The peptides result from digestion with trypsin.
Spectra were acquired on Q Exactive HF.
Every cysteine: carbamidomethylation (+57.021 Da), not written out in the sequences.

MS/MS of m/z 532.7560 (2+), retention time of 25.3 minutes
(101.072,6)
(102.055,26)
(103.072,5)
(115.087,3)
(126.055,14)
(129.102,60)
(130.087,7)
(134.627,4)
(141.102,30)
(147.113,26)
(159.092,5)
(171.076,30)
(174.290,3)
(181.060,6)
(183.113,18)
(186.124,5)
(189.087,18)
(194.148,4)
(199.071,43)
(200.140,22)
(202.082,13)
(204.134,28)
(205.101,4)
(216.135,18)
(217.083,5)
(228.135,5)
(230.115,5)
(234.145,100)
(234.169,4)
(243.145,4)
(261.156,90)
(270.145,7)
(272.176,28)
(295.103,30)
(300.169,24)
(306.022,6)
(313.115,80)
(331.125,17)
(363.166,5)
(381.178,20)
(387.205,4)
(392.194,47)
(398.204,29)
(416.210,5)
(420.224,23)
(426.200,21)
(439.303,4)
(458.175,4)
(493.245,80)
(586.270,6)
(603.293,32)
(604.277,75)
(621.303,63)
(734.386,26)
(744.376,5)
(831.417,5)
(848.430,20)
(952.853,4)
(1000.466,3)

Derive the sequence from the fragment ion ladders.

The precursor has m/z 532.7560 and charge 2+, which gives a neutral mass of 1063.497 Da.

y ladder (C-terminus first), start = water + proton (19.018):
y1 147.113: +128.095 = K
y2 204.134: +57.021 = G
y3 261.156: +57.022 = G
y4 392.194: +131.038 = M
y5 493.245: +101.051 = T
y6 621.303: +128.058 = Q
y7 734.386: +113.083 = L/I
y8 848.430: +114.044 = N
The last y ion falls 216.07 short of MH+, which corresponds to possibly D + T, or E + S (order not shown)

b series read N-terminus first; origin at a proton (1.007):
b2 217.083: +216.076 = possibly D + T, or E + S (order not shown)
b3 331.125: +114.042 = N

Reading, N- to C-terminus: <gap 216.076>NLQTMGGK (unresolved stretches are given as masses). Read L as L or I.

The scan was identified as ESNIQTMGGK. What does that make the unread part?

216.076: ES, 216.075 by calculation
Its calculated mass is 1063.497 Da, and the precursor gives 1063.497.

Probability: 99%
Annotated peaks: imm(Q) 101.072, a1 102.055, y1-H2O 129.102, y1-NH3 130.087, y1 147.113, y2-H2O 186.124, a2 189.087, b2-H2O 199.071, int. NI-CO 200.140, int. SN 202.082, y2 204.134, b2 217.083, int. NI 228.135, int. QT 230.115, y3-H2O 243.145, y3 261.156, b3-H2O 313.115, b3 331.125, y4 392.194, b4-H2O 426.200, y5 493.245, y6-H2O 603.293, y6-NH3 604.277, y6 621.303, y7 734.386, y8 848.430